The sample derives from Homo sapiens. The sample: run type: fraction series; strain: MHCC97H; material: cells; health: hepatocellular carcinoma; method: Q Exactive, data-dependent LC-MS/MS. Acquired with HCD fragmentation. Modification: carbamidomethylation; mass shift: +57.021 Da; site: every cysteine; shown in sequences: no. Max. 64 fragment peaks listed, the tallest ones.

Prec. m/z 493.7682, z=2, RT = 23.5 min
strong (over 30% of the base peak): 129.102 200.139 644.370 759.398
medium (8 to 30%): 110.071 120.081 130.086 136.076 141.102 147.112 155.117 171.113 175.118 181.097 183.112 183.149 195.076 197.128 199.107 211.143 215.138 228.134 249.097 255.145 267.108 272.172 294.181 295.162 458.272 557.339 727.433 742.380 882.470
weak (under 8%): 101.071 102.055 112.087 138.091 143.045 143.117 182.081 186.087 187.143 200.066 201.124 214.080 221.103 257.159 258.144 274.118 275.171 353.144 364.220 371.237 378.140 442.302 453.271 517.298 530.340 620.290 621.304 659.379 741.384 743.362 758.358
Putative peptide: NLN[+0.9840]SVSVPR, 99%
Modified residues: deamidation on N3; Molecular formula: C41H71N13O15; Precursor error: +2.6 ppm; Share of listed intensity explained: 39%; Cleavages seen: 7 of 8; Protein match: Hepatocyte growth factor receptor (MET, P08581); Protein's organism: Homo sapiens; Neutral mass: 985.522 Da
Annotation: 112.087 (Imm-R-NH3), 175.118 (y1), 200.139 (a2), 228.134 (b2), 255.145 (y2-NH3), 272.172 (y2), 371.237 (y3), 458.272 (y4), 557.339 (y5), 644.370 (y6), 741.384 (y7-H2O), 759.398 (y7)